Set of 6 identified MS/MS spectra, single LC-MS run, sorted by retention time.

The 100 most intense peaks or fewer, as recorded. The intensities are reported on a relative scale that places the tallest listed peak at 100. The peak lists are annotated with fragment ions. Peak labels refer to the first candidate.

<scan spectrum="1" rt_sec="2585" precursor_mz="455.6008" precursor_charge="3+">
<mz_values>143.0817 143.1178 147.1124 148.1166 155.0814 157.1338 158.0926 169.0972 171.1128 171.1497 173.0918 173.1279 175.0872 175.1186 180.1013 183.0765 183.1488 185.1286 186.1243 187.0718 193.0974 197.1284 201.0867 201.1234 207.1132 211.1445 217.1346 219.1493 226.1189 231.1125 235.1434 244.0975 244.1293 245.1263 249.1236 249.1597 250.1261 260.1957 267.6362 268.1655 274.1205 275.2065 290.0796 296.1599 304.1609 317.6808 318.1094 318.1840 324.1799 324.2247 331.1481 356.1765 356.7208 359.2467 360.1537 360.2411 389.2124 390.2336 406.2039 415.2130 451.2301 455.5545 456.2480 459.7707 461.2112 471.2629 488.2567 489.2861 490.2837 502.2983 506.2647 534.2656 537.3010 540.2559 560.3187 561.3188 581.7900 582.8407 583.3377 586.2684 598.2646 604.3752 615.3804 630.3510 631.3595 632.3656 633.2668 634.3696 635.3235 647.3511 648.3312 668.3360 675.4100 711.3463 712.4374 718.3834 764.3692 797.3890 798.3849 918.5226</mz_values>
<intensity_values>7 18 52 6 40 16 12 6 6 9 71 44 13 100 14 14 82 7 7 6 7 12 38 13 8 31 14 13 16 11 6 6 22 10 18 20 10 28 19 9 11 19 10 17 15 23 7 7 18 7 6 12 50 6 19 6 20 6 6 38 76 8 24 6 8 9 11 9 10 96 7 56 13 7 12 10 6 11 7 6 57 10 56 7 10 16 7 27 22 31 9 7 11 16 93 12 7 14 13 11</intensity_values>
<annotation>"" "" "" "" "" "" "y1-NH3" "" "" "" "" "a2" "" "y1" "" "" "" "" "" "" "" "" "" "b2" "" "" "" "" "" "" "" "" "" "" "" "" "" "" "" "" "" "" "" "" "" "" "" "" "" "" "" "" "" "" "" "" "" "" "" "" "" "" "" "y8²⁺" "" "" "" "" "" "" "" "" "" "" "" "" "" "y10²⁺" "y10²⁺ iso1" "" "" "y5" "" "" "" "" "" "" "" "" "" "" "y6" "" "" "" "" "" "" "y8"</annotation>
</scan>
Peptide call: SIFVDKATSLKR
Estimated confidence: 90%
Alternatives: none close

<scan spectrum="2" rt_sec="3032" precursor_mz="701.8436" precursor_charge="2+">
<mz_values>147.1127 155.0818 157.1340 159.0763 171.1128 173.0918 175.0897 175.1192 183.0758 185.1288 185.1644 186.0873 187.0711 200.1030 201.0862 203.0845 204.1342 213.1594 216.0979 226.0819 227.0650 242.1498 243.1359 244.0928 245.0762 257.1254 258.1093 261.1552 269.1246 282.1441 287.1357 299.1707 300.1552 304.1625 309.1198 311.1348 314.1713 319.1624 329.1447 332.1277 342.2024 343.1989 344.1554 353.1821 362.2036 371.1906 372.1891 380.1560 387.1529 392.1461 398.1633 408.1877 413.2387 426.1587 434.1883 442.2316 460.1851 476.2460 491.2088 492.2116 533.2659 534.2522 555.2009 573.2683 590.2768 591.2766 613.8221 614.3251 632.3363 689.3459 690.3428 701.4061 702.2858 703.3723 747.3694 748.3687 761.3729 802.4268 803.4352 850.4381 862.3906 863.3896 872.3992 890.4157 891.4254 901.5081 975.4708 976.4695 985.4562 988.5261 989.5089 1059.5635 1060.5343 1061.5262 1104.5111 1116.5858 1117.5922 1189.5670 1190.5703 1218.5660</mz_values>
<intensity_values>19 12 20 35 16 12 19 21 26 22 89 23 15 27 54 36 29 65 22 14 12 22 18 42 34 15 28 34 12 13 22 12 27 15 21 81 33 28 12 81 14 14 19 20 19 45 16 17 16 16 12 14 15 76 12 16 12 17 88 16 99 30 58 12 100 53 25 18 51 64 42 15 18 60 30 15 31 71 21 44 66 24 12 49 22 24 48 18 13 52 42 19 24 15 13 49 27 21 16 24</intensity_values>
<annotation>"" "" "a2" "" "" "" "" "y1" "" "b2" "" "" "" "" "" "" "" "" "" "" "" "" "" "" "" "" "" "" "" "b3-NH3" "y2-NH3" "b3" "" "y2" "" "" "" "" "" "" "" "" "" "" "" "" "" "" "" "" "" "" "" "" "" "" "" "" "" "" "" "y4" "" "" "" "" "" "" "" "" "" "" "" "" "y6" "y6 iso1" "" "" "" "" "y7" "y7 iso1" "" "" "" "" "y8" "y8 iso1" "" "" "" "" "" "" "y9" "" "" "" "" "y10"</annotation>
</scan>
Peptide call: LANELDNVTEER
Estimated confidence: 90%
Alternatives: none close
Likely co-fragmented peptide: VLEAVEAVNDSQK, charge 2, m/z 701.37; its peaks: y1 147.1127, b2 213.1594, b3 342.2024, y3 362.2036, b4 413.2387, y5 591.2766, y6 690.3428, y10 1060.5343, y11 1189.5670

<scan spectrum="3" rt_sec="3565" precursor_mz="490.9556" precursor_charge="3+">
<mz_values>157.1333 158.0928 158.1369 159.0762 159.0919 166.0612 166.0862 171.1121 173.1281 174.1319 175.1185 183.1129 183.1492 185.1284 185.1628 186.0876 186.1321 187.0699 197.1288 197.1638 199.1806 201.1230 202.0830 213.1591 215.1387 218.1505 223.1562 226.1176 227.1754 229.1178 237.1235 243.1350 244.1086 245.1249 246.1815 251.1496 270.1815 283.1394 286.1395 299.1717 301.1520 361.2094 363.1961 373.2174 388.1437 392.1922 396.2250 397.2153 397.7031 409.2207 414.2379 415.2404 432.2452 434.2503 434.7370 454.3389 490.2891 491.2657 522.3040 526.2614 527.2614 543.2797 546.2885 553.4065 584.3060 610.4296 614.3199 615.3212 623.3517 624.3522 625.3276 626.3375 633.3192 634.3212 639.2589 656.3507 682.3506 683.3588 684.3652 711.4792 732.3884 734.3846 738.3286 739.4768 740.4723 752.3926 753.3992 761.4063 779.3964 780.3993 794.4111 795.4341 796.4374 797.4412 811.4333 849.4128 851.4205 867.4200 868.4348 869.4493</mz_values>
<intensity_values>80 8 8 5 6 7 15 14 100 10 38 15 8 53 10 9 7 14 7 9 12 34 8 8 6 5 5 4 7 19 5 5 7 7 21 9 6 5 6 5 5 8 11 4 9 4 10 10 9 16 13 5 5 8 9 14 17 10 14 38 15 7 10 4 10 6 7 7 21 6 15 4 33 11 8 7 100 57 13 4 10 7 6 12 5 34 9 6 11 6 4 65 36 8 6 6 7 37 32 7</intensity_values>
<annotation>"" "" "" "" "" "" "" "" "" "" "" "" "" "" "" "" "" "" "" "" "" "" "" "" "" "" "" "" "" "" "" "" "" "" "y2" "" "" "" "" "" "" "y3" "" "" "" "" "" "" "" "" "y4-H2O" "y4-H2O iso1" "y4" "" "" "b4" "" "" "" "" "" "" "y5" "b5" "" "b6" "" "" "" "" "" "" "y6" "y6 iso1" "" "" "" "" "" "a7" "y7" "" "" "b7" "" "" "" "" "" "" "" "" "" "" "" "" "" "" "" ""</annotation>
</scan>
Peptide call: KVLLVGEVSNADVK
Estimated confidence: 90%
Alternatives: none close
Likely co-fragmented peptide: ALLGVYTSR, charge 2, m/z 490.28; its peaks: y1 175.1185, b2 185.1284, y3 363.1961, y4 526.2614, y5 625.3276, y6 682.3506, y7 795.4341

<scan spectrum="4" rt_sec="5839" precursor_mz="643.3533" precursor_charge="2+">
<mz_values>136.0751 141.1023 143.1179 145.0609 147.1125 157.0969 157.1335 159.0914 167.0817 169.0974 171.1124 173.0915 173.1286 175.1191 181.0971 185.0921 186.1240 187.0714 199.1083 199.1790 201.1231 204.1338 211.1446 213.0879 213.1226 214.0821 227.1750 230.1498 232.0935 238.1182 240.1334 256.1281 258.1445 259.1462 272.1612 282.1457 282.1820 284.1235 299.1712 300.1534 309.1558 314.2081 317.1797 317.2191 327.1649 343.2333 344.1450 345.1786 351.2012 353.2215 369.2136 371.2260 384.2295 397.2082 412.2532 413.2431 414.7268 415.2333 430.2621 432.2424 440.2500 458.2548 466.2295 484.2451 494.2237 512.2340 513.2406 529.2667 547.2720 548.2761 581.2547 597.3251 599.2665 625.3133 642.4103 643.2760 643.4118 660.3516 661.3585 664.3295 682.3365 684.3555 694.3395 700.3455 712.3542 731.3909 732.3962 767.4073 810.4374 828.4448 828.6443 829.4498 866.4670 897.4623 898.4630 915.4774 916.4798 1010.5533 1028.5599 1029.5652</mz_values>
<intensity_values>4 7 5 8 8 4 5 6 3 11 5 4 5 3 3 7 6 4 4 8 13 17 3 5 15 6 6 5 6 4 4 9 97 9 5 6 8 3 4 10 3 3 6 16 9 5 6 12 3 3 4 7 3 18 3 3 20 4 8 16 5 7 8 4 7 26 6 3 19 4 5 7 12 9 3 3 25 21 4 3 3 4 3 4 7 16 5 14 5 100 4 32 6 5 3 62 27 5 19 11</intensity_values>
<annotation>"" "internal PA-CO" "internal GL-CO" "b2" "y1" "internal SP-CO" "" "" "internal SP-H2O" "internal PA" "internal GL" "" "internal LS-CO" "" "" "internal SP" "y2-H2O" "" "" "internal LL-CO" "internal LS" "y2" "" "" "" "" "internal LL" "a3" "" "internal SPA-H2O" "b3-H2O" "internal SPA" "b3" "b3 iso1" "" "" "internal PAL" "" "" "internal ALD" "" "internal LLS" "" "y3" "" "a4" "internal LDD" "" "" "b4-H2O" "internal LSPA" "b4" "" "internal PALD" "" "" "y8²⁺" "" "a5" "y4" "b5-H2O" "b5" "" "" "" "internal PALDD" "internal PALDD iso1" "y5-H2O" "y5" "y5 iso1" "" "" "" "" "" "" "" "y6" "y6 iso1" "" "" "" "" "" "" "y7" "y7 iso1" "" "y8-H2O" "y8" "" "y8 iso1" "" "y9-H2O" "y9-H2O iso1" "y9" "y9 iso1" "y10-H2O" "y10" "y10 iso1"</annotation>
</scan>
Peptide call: SGLLSPALDDLGK
Estimated confidence: 99%
Alternatives: none close

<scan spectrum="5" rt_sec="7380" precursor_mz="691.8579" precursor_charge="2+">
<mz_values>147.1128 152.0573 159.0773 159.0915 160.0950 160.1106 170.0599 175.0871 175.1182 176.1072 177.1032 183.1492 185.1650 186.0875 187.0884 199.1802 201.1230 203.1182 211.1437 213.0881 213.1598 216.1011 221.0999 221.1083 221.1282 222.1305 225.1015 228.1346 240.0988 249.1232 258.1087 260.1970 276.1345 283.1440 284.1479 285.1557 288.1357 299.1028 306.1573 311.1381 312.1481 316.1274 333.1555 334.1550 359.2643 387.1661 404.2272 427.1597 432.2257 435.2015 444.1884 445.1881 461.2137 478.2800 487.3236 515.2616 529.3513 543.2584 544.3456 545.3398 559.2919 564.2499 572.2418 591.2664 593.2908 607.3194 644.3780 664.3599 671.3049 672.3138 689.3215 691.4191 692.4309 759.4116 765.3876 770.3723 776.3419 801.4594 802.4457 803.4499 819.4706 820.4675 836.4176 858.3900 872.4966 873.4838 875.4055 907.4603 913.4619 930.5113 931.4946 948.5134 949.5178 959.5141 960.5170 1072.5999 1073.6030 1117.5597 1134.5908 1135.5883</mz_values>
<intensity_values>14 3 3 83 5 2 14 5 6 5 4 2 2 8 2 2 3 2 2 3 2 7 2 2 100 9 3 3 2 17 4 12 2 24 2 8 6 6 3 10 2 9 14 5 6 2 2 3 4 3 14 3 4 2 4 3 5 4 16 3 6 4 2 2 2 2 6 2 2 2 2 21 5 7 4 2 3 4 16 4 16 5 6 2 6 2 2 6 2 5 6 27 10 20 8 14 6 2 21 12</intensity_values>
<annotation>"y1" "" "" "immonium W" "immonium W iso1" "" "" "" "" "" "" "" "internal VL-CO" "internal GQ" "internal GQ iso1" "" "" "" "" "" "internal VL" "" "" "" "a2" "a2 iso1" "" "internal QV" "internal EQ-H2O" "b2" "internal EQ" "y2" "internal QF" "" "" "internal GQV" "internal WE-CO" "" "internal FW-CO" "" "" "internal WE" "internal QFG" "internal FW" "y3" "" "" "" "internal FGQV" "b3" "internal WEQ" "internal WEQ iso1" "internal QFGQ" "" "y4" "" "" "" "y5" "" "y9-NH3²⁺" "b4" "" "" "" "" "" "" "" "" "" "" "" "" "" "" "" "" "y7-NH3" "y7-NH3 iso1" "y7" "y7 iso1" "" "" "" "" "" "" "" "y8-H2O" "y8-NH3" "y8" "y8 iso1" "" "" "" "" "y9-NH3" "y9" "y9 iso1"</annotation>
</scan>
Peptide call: TFWEQFGQVLK
Estimated confidence: 99%
Alternatives: none close

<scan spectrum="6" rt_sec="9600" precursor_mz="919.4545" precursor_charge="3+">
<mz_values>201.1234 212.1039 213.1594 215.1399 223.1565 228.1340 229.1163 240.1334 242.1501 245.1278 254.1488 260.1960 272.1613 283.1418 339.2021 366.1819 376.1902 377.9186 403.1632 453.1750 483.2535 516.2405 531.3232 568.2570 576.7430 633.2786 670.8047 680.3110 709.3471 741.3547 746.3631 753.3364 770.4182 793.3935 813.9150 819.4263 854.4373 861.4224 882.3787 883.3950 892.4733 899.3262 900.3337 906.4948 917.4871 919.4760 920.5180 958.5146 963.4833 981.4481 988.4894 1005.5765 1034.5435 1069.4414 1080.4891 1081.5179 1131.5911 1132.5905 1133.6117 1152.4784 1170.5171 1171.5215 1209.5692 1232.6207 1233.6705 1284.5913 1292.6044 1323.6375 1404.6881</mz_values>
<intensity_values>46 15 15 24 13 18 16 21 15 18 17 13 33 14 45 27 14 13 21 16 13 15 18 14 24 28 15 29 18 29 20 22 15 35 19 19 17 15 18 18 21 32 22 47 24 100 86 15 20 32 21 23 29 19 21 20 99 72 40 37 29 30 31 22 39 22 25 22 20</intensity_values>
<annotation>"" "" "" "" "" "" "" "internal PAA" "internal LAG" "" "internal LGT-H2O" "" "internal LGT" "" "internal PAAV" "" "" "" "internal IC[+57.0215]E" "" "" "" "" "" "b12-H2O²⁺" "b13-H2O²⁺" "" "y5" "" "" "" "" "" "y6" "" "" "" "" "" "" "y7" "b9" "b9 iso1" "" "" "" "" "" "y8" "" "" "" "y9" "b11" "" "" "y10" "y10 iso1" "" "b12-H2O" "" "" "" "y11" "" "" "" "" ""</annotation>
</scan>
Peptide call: AGHTEAGC[+57.0215]DLGTLAGLTPAAVIC[+57.0215]EIMK
Estimated confidence: 90%
Alternatives: none close

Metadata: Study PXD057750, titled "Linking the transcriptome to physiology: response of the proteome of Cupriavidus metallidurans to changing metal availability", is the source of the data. The analysed material came from Cupriavidus metallidurans CH34. Sample conditions: medium: Tris-buffered mineral salt medium with sodium gluconate. The protease used was trypsin. The fragmentation method was HCD, and the measurements were made on Orbitrap Exploris 480.